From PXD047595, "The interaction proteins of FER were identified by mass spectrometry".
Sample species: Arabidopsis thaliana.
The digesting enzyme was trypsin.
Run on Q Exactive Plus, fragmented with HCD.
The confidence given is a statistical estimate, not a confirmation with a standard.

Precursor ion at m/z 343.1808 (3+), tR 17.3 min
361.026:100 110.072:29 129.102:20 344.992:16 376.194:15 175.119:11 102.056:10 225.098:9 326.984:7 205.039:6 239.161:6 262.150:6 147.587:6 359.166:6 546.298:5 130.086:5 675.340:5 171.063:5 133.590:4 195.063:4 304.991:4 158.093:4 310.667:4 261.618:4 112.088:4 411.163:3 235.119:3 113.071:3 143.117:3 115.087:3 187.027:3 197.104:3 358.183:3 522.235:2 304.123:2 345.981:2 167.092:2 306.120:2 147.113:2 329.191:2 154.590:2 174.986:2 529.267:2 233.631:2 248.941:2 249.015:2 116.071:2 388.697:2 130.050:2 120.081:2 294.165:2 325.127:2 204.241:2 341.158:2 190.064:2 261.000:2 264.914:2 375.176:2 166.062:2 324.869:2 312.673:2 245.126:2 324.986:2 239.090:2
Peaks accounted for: 110.072 immonium H, 376.194 y3+, 175.119 y1+, 102.056 immonium E, 262.150 y2+, 359.166 y3-NH3+, 546.298 y5+, 675.340 y6+, 158.093 y1-NH3+, 261.618 b5-NH3++, 112.088 immonium R-NH3, 411.163 internal SHEG, 358.183 y3-H2O+, 522.235 b5-NH3+, 529.267 y5-NH3+, 375.176 b7-NH3++, 245.126 y2-NH3+
Leading candidate: KSHEGINSR
Certainty: 0.99
PTMs: none; Intensity explained: 29%; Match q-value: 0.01; Precursor neutral mass: 1026.521 Da